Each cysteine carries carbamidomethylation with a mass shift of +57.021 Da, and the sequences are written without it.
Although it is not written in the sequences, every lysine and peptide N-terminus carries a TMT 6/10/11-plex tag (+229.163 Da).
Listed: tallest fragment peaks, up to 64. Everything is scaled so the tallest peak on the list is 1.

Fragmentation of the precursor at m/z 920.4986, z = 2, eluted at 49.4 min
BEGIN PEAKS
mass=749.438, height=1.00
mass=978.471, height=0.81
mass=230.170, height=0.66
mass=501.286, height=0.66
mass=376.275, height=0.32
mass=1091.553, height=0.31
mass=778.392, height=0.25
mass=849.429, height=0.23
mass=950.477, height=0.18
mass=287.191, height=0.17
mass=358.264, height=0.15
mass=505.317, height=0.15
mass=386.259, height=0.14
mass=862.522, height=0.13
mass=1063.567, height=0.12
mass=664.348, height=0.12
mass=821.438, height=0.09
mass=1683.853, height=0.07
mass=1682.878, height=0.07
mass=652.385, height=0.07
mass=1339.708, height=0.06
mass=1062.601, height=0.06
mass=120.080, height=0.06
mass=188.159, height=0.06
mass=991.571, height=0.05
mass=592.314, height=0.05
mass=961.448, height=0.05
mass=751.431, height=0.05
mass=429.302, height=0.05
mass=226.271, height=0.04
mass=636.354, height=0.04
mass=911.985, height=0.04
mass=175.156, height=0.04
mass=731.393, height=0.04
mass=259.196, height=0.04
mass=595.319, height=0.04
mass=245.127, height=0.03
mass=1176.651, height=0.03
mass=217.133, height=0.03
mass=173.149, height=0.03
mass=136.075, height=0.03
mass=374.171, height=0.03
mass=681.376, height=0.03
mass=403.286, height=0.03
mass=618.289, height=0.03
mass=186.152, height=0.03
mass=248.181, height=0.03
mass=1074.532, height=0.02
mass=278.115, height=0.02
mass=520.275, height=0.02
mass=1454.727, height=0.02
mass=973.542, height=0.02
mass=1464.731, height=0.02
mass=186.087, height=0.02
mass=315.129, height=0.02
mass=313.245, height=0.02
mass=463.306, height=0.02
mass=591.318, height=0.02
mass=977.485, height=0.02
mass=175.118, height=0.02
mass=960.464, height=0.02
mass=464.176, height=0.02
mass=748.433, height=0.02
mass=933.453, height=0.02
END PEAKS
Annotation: [(376.28, "y1"), (505.32, "y2"), (652.39, "y3"), (749.44, "y4"), (862.52, "y5"), (991.57, "y6"), (1062.60, "y7"), (1176.65, "y8"), (1339.71, "y9"), (1454.73, "y10"), (287.19, "b1"), (386.26, "b2"), (501.29, "b3"), (664.35, "b4"), (778.39, "b5"), (849.43, "b6"), (978.47, "b7"), (1091.55, "b8"), (960.46, "b7-H2O"), (961.45, "b7-NH3"), (1074.53, "b8-NH3"), (259.20, "a1"), (358.26, "a2"), (636.35, "a4"), (821.44, "a6"), (950.48, "a7"), (1063.57, "a8"), (911.99, "parent-NH3²⁺"), (186.09, "internal-NA"), (217.13, "internal-PF-CO"), (245.13, "internal-PF"), (278.12, "internal-YN"), (315.13, "internal-NAE"), (374.17, "internal-PFE"), (464.18, "internal-DYNA"), (120.08, "immonium F"), (136.08, "immonium Y"), (230.17, "whole tag")]
Peptide call: GVDYNAEIPFEK (0.99)
PTMs: only the fixed ones
Molecular formula: C79[13C]8H132N16[15N]2O25
Calculated monoisotopic mass: 1838.9820 Da
Cleavages seen: 11 of 11
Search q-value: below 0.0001
Species: Homo sapiens
Precursor neutral mass: 1838.983 Da
Order taken from the database: none

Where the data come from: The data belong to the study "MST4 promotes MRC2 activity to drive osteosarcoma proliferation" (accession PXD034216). The sample comes from Homo sapiens. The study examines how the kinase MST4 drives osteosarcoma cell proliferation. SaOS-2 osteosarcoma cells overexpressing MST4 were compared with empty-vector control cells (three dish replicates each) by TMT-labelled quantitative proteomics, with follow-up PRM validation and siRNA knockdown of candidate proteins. Recorded for this sample: strain: SaOS-2; material: osteosarcoma cells; tmt mix: MST4 overexpression and empty vector control, three replicates each. Proteins were cut into peptides with trypsin. MS instrument: Orbitrap Fusion | fragmentation: HCD.